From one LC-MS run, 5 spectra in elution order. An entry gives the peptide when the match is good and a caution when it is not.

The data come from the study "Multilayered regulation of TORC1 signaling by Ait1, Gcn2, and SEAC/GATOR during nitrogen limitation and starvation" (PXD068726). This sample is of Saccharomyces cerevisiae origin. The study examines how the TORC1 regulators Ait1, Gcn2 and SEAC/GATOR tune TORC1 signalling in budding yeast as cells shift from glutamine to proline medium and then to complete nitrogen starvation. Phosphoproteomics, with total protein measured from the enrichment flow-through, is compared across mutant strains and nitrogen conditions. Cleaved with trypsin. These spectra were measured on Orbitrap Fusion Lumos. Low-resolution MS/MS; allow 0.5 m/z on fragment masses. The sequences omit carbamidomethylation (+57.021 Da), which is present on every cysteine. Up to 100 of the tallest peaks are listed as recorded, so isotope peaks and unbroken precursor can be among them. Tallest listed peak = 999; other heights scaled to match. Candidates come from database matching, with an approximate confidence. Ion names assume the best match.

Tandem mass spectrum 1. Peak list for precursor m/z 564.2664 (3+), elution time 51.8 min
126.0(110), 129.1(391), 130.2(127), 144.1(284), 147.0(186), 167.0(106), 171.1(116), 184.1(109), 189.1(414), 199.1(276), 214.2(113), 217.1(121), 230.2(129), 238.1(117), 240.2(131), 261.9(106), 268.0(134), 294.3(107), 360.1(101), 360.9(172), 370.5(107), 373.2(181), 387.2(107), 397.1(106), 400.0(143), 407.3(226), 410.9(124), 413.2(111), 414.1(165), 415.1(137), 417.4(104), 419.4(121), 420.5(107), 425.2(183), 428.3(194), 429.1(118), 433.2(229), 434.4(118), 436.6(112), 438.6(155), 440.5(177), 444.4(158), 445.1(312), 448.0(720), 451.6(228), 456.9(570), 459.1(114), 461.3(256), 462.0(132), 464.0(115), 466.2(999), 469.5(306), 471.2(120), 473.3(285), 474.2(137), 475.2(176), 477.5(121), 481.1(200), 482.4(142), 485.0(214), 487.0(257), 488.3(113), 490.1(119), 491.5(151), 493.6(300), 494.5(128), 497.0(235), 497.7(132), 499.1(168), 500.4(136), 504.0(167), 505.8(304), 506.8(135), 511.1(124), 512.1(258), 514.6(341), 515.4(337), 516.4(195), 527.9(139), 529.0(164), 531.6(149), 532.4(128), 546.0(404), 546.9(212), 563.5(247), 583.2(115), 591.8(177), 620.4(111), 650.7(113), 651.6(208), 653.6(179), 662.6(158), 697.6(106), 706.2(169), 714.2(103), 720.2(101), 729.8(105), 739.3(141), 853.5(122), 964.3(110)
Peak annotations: y1 +K (147.0) | y2 +M[Oxidation] (294.3) | y3 +L (407.3) | y8++ (493.6) | b2 +DT (217.1) | b5 +SSG (448.0) | b10++ (456.9) | b11++ +N (514.6) | y1-H2O (129.1) | b2-H2O (199.1) | a2 (189.1)
Call: DTSSGGVTHANEQLM[Oxidation]K - 90%
Share of listed intensity explained: 19%; Backbone bonds with an ion: 8 of 15; Protein's organism: Saccharomyces cerevisiae

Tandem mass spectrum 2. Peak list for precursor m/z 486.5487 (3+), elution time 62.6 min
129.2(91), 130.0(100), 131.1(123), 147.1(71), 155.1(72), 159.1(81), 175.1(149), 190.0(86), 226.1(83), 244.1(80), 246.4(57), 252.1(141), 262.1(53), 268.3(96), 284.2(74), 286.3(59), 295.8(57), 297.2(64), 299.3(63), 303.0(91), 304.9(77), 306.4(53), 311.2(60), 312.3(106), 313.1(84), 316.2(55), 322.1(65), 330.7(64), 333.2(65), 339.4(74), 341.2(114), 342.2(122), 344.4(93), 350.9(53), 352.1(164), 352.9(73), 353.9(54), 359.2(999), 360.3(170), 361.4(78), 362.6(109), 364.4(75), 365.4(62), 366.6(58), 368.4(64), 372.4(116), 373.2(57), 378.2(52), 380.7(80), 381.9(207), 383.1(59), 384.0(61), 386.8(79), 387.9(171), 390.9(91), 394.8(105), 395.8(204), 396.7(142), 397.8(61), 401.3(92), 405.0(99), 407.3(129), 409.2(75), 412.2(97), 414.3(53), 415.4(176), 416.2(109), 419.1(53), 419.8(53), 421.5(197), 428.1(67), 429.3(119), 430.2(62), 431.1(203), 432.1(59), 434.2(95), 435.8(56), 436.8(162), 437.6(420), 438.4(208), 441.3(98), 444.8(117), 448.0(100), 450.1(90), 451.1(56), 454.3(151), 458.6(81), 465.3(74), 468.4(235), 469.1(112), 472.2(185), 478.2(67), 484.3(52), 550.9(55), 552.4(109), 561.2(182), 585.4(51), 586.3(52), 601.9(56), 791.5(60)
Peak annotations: y1 +R (175.1) | y2 +S (262.1) | y3 +P (359.2) | y4 +L (472.2) | y5 +L (585.4) | b2 +SA (159.1) | b7++ (437.6) | y2-H2O (244.1) | y3-H2O (341.2) | y3-NH3 (342.2) | b6-H3PO4++ (304.9) | b8-H3PO4++ (444.8) | a2 (131.1) | y7++ or y10+++ (434.2) | y3 13C (360.3)
Call: SAHS[Phospho]KDS[Phospho]LLPSR - 65% / S[Phospho]AHSKDS[Phospho]LLPSR - 25% / S[Phospho]AHS[Phospho]KDSLLPSR - 5%
Protein's organism: Saccharomyces cerevisiae

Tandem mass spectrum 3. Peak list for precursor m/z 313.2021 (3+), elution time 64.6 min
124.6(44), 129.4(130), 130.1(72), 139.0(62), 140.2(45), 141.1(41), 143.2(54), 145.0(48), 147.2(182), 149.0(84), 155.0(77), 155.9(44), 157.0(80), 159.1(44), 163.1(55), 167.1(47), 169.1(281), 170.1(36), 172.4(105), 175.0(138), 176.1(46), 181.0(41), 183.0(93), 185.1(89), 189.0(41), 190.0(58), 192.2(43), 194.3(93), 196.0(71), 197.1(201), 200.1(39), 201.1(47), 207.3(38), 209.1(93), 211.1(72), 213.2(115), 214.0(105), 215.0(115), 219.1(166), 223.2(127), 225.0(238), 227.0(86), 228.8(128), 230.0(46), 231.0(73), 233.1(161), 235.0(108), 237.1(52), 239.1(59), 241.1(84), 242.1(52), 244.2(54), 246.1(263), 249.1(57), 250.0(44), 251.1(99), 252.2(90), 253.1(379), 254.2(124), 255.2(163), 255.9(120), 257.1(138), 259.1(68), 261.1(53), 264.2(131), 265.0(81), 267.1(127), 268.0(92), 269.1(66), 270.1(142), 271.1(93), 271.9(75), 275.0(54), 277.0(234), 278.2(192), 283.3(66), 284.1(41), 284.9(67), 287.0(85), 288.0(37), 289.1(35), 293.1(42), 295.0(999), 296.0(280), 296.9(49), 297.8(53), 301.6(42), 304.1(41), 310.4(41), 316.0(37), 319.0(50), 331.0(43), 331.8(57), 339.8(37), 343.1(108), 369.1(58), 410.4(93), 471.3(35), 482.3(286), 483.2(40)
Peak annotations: y1 +K (147.2) | y2 +V (246.1) | y3 +P (343.1) | y4++ +L (228.8) | b2 +LR (270.1) | b4 +PD (482.3) | b2-NH3 (253.1) | b4 13C (483.2)
Call: LRPDLPVK - 40%

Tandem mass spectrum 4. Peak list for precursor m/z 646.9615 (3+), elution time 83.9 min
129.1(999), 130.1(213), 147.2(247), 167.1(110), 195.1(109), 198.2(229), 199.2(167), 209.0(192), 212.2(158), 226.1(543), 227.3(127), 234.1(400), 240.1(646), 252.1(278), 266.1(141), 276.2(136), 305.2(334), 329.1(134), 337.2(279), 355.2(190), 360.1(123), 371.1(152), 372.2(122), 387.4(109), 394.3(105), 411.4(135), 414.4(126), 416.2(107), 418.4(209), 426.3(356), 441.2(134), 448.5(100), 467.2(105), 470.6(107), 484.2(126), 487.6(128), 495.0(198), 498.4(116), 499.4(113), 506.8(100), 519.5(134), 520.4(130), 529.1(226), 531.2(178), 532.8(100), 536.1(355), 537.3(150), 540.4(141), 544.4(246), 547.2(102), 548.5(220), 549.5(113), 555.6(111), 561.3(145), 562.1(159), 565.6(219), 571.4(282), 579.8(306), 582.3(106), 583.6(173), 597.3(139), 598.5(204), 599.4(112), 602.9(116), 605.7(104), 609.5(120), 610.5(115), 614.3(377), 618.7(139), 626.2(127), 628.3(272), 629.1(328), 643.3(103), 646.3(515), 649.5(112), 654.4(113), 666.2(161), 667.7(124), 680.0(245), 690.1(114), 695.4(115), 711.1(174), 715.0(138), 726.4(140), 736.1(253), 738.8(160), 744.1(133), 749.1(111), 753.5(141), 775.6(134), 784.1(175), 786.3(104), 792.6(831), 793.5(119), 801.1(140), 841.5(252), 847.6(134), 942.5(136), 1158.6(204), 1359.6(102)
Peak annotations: y1 +K (147.2) | y2 +S (234.1) | y3 +A (305.2) | y4 +L (418.4) | y5 +E (547.2) | y9++ (531.2) | y10 +P (1158.6) | y10++ (579.8) | y1-H2O (129.1) | y14-H2O++ (792.6) | b2-H3PO4 (240.1) | b3-H3PO4 (337.2) | b9-H3PO4++ (519.5) | parent-H3PO4+++ (614.3)
Call: [Acetyl]-S[Phospho]QPQMSPEKEQELASK - 60% / [Acetyl]-SQPQMS[Phospho]PEKEQELASK - 40%
Protein's organism: Saccharomyces cerevisiae

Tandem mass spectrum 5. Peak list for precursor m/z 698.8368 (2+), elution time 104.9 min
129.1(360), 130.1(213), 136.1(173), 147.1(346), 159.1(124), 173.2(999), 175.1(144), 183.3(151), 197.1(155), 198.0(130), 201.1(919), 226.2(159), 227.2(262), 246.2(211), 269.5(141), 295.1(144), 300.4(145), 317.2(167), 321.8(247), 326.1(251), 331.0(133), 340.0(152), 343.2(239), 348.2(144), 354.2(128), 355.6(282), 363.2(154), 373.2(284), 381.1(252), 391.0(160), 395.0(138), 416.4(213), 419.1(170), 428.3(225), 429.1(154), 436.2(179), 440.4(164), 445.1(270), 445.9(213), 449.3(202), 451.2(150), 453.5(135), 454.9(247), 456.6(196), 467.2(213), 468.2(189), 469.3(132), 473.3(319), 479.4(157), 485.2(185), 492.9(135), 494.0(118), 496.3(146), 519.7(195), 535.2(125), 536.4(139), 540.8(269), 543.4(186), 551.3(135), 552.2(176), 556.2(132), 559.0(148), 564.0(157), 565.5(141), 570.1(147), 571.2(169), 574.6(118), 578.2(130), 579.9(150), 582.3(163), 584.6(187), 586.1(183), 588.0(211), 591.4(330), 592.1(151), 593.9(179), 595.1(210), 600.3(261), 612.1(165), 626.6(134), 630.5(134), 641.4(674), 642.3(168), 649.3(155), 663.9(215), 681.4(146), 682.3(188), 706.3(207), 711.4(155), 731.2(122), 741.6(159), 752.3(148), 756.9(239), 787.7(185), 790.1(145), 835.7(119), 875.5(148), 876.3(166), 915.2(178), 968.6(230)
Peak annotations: y1 +K (147.1) | y2 +V (246.2) | y3 +A (317.2) | y6 +PVQ (641.4) | b2 +SL (201.1) | y1-H2O (129.1) | b5-H2O (571.2) | a2 (173.2) | y6 13C (642.3)
Call: SLLDCS[Phospho]PVQAVK - 98%
Share of listed intensity explained: 20%; Backbone bonds with an ion: 5 of 11; Protein's organism: Saccharomyces cerevisiae